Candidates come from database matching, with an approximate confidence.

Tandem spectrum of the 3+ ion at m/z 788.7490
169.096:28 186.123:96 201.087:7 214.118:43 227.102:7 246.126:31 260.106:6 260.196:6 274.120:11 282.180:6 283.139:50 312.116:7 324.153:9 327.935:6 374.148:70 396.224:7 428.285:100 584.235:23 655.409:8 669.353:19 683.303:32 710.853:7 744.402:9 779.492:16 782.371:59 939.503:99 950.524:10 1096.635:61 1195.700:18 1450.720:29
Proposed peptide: NVC[+57.0215]LPPEMEVVPTKDQVPALK
Certainty: probable, 90%
Modifications: carbamidomethylation on C3; Formula: C104H174N26O32S2; Monoisotopic mass: 2363.2229 Da; Mass error: +1.0 ppm; Matched intensity: 77%; Bonds covered: 8 of 20; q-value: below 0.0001; Measured neutral mass: 2363.225 Da; Stretches of unproven order: N1-V2, P5-V10, P12-D15, Q16-V17, P18-A19, L20-K21
What each peak is: y4 428.285 | y17++ 939.503 | a2 186.123 | b3 374.148 | y10 1096.635 | b2 214.118 | internal PPEMEV 683.303 | internal C[+57.0215]L-CO 246.126 | internal PA 169.096 | internal PPEME 584.235 | internal PTKDQV 669.353 | y11 1195.700 | internal C[+57.0215]L 274.120 | internal PPE 324.153 | y6 655.409 | internal QVPA 396.224 | internal PE 227.102 | y2 260.196 | internal PAL 282.180 | internal VC[+57.0215] 260.106

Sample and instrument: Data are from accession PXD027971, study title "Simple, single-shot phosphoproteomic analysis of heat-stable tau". Species in the dataset: Macaca mulatta and Rattus norvegicus. Conditions of this sample: material: dorsolateral prefrontal cortex; time: 7 years of age; age group: young; extract: heat-stable fraction, total lysate (unenriched). Digested with trypsin. The mass spectrometer used for acquisition was Q Exactive.